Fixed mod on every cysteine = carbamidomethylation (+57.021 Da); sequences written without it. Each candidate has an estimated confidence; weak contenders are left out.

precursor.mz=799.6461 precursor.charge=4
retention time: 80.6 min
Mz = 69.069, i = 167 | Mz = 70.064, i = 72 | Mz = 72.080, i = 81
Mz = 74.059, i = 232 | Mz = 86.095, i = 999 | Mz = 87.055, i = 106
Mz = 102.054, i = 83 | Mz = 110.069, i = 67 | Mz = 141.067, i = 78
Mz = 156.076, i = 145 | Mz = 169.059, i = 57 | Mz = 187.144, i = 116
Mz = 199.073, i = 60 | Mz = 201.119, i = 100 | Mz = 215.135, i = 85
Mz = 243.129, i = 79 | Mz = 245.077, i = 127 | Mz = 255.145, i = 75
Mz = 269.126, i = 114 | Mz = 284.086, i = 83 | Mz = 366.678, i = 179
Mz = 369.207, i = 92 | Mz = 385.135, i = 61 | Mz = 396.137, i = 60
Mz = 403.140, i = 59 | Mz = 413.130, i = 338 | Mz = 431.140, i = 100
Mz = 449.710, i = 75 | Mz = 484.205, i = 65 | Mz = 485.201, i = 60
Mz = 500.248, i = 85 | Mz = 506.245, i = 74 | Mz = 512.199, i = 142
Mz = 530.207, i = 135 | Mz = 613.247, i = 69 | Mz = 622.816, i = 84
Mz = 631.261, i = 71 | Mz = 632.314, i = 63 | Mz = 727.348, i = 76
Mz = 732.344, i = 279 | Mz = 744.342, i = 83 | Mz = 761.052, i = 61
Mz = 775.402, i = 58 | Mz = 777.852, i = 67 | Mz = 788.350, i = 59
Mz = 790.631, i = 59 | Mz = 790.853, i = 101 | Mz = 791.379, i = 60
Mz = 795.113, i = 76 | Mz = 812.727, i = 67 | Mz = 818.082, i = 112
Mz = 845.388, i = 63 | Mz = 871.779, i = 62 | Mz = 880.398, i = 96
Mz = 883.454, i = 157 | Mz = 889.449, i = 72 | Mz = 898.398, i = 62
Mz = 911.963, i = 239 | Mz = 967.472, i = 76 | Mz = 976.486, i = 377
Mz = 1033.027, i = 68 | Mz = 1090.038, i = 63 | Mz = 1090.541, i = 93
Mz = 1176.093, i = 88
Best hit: EGDEVTLTATNIEGSQDIVHGLAIPEHNVH
ID confidence: very strong, 99%
Molecular formula: C136H215N39O50; Precursor error: +2.3 ppm; Bonds covered: 15 of 29; From protein: Nitrous-oxide reductase (nosZ, I3R9L6); Taxon: Haloferax mediterranei; Measured neutral mass: 3194.555 Da; Cleavage: one end was not made by the enzyme
Fragment annotation: Imm-P = 70.064, Imm-V = 72.080, Imm-T = 74.059, Imm-L/I = 86.095, Imm-N = 87.055, a1+ = 102.054, Imm-H = 110.069, y1+ = 156.076, b2-H2O+ = 169.059, int(DE) = 245.077, y2+ = 255.145, b3-H2O+ = 284.086, y6++ = 366.678, b4-H2O+ = 413.130, b4+ = 431.140, y4+ = 506.245, b5-H2O+ = 512.199, b5+ = 530.207, b6-H2O+ = 613.247, b6+ = 631.261, y6+ = 732.344, b7+ = 744.342, y23+++ = 818.082, b8+ = 845.388, y16++ = 883.454, y25+++ = 889.449, b9-H2O+ = 898.398, y17++ = 911.963, y18-H2O++ = 967.472, y18++ = 976.486, y19++ = 1033.027, y20++ = 1090.038, y20++ 13C = 1090.541, b23++ = 1176.093

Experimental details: The sample comes from Haloferax mediterranei ATCC 33500. Proteins were digested with trypsin. Fragmentation was carried out by CID.